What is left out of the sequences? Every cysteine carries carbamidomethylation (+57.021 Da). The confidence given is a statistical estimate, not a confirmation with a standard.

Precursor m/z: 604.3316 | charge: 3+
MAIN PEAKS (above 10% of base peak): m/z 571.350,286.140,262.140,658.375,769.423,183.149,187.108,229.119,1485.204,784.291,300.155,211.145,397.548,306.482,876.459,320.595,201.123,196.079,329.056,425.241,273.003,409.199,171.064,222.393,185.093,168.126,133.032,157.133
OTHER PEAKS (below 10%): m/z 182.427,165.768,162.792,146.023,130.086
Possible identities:
1. DGLLDVVEALQSPLVDK	highly likely
Formula: C80H135N19O28 | Calculated monoisotopic mass: 1809.9724 Da | Explained intensity: 60% | From protein: Acyl-coenzyme A thioesterase 2, mitochondrial (Acot2, Q9QYR9) | Residues: 328-344 | Species: Mus musculus | Order taken from the database: D1-L3, L4-Q11, P13-V15, D16-K17
Identified fragments:
262.140 → y2
571.350 → y5
658.375 → y6
286.140 → b3
130.086 → y1-NH3
769.423 → y7-NH3
183.149 → internal PL-CO
185.093 → internal SP
201.123 → internal LD-CO
211.145 → internal PL
229.119 → internal LD
300.155 → internal VEA
425.241 → internal PLVD

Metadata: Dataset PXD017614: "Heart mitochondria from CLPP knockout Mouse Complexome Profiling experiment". Species: Mus musculus. Recorded for this sample: material: heart mitochondria; extract: digitonin, BN-PAGE gel slices. Digestion enzyme: trypsin. Acquisition was done on Q Exactive. Multiply charged fragments may be listed at their singly charged m/z, since the data were charge-deconvoluted.